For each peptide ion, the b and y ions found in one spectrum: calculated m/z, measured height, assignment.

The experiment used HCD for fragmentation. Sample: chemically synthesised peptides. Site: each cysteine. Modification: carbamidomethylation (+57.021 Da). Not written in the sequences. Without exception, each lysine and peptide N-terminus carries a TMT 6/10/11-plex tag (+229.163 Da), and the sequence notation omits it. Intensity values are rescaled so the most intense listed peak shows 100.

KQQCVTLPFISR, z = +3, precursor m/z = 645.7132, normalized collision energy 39
175.119	50	y1
262.151	12	y2
294.218	16	b1++
310.182	7	y5++
358.247	17	b2++
375.235	7	y3
417.248	1	y7++
422.276	29	b3++
502.292	59	b4++
522.303	7	y4
551.826	38	b5++
587.428	8	b1
602.350	100	b6++
619.356	61	y5
658.892	82	b7++
707.418	4	b8++
732.440	13	y6
780.952	13	b9++
833.488	26	y7
843.545	3	b3
881.010	10	b11++
932.556	12	y8
1003.576	2	b4
1092.587	10	y9
1102.644	1	b5
1203.692	2	b6
1220.646	3	y10
1316.776	2	b7
1348.704	5	y11

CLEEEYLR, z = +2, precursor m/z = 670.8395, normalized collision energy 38
175.119	100	y1
288.203	8	y2
390.201	36	b1
451.266	35	y3
503.285	22	b2
580.309	24	y4
632.328	38	b3
709.352	18	y5
761.370	44	b4
838.394	9	y6
890.413	78	b5
951.478	16	y7
1053.476	23	b6
1166.560	11	b7

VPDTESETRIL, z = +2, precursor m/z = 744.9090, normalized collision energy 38
245.186	3	y2
329.239	100	b1
401.287	2	y3
502.335	33	y4
541.318	24	b3
580.793	2	y10++
622.820	17	b9++
631.377	2	y5
642.366	4	b4
679.362	2	b10++
718.409	14	y6
771.409	10	b5
847.452	2	y7
858.441	6	b6
948.500	35	y8
987.483	9	b7
1063.527	4	y9
1088.531	2	b8
1160.579	70	y10